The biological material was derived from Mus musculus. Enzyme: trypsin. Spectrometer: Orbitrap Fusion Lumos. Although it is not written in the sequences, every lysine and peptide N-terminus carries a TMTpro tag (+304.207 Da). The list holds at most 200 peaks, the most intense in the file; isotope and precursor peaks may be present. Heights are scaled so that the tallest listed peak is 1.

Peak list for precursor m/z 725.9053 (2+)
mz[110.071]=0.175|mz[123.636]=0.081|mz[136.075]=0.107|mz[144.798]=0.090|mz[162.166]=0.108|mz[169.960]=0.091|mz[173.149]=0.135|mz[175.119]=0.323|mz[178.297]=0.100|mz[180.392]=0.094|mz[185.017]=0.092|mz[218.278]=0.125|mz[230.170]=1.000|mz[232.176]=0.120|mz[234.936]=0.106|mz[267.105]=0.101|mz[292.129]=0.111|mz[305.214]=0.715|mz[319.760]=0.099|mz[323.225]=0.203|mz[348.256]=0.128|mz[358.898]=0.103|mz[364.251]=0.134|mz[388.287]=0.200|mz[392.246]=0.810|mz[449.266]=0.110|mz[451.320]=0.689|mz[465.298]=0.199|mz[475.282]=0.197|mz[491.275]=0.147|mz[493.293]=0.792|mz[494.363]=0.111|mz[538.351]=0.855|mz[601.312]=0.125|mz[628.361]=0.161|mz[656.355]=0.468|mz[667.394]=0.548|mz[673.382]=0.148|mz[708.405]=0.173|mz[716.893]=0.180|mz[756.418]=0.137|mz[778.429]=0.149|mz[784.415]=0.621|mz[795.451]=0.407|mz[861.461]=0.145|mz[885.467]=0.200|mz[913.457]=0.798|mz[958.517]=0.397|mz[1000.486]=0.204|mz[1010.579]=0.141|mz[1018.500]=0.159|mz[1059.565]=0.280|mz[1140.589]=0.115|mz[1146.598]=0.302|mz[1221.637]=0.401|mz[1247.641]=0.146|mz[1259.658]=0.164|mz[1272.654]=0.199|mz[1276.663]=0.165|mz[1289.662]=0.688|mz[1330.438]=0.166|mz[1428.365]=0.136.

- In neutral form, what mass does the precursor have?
  1449.796 Da [(m/z − 1.00728) × 2].

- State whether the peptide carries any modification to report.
  The answer is no.

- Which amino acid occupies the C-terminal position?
  Lysine (K)

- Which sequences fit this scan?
  STYQESK
Conf.: almost certain

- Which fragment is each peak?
    136.075 Imm-Y
  292.129 internal YQ
  305.214 intact tag
  364.251 a1+
  392.246 b1+
  451.320 y1+
  465.298 a2+
  475.282 b2-H2O+
  493.293 b2+
  538.351 y2+
  628.361 a3+
  656.355 b3+
  667.394 y3+
  716.893 prec-H2O++
  756.418 a4+
  778.429 y4-NH3+
  784.415 b4+
  795.451 y4+
  885.467 a5+
  913.457 b5+
  958.517 y5+
  1000.486 b6+
  1059.565 y6+

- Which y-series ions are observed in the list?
  y1, y2, y3, y4, y5 and y6.

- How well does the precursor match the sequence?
  The error is 0.0 ppm relative to the theoretical m/z of 725.9053.